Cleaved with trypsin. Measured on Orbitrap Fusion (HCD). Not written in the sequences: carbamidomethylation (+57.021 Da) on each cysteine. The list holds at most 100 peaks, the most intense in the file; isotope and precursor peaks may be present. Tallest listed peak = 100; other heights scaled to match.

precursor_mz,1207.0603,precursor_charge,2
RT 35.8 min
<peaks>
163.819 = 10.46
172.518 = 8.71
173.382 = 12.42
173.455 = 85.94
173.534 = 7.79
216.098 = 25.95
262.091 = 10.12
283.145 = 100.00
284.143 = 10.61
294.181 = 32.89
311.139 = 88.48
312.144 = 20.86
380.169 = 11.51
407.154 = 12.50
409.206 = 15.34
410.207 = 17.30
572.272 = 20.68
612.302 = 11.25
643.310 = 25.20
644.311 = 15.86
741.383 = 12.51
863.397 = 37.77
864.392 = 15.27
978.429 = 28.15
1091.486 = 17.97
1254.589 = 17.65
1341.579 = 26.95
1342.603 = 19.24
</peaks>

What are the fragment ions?
294.181 [y2+], 409.206 [y3+], 572.272 [y4+], 643.310 [y5+], 863.397 [y7+], 978.429 [y8+], 1091.486 [y9+], 1254.589 [y10+], 1341.579 [y11+], 311.139 [b2+], 410.207 [b3+], 283.145 [a2+], 407.154 [int. DGYA], 312.144 [b2+ 13C], 644.311 [y5+ 13C]

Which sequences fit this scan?
FYVFSGGSNISYIDGYAYDFK (high)

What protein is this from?
Cyclically-permuted mutarotase family protein (HMPREF0397_0509, D5RBC4), residues 226 to 246.